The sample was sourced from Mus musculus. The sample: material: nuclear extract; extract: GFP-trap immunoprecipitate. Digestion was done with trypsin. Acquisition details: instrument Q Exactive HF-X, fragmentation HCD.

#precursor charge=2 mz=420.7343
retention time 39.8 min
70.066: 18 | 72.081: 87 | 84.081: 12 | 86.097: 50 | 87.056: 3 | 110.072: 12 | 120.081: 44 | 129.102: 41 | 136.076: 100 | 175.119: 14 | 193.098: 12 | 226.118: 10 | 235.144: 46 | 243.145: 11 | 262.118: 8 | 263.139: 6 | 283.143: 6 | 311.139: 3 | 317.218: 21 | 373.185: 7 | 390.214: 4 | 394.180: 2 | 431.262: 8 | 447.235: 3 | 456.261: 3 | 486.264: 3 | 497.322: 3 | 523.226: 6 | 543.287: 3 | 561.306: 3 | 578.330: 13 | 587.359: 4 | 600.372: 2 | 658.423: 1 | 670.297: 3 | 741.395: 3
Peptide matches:
  VYFNKGL [0.98]
Elemental formula: C41H61N9O10 | Precursor error: -0.1 ppm | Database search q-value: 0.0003 | Observed mass: 839.454 Da | Order not fixed by the main ion series: K5-L7
Explained peaks: 136.076 [immonium Y], 72.081 [immonium V], 86.097 [immonium L/I], 235.144 [a2], 120.081 [immonium F], 317.218 [y3], 578.330 [y5], 84.081 [immonium K-NH3], 243.145 [int(NK)], 431.262 [y4], 262.118 [int(FN)], 283.143 [int(YF-CO)], 263.139 [b2], 390.214 [int(FNK)], 311.139 [int(YF)], 447.235 [int(FNKG)], 741.395 [y6], 87.056 [immonium N], 561.306 [y5-NH3]